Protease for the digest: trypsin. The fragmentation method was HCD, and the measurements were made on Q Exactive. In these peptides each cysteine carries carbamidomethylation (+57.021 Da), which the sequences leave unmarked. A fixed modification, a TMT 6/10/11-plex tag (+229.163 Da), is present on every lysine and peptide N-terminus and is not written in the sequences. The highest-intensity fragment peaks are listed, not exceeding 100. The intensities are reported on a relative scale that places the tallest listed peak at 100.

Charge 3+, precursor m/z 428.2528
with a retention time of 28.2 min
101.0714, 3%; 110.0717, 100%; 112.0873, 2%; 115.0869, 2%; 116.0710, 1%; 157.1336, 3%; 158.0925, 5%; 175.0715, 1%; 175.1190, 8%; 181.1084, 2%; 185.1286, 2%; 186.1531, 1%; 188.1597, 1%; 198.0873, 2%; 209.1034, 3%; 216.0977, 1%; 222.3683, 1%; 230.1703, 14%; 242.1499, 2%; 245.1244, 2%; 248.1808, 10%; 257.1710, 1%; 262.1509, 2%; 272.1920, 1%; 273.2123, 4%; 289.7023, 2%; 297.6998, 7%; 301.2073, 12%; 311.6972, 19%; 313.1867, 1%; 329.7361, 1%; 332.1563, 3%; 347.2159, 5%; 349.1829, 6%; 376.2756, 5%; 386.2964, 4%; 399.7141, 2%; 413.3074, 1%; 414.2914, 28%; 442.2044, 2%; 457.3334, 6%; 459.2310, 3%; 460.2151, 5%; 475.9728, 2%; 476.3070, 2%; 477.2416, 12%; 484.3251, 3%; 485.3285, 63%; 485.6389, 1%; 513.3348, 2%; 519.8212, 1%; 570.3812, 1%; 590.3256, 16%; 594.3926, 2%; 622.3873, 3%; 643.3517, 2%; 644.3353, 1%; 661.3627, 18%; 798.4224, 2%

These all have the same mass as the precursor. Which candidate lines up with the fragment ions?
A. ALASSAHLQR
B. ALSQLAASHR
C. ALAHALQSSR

Answer: C (ALAHALQSSR). The b and y ion matches total 6 for A, 3 for B and 14 for C.

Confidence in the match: secure, 99%
Peak labels: 101.0714 (Imm-Q), 110.0717 (Imm-H), 112.0873 (Imm-R-NH3), 157.1336 (int. LA-CO), 158.0925 (y1-NH3), 175.0715 (int. SS), 175.1190 (y1), 181.1084 (int. AH-CO), 185.1286 (int. LA), 198.0873 (int. QS-H2O), 209.1034 (int. AH), 216.0977 (int. QS), 230.1703 (intact tag), 242.1499 (int. LQ), 245.1244 (y2-NH3), 262.1509 (y2), 273.2123 (a1), 301.2073 (b1), 311.6972 (b4²⁺), 313.1867 (int. ALQ), 332.1563 (y3-NH3), 347.2159 (b5²⁺), 349.1829 (y3), 386.2964 (a2), 399.7141 (y7²⁺), 414.2914 (b2), 457.3334 (a3), 459.2310 (y4-H2O), 460.2151 (y4-NH3), 477.2416 (y4), 485.3285 (b3), 590.3256 (y5), 594.3926 (a4), 622.3873 (b4), 643.3517 (y6-H2O), 644.3353 (y6-NH3), 661.3627 (y6), 798.4224 (y7)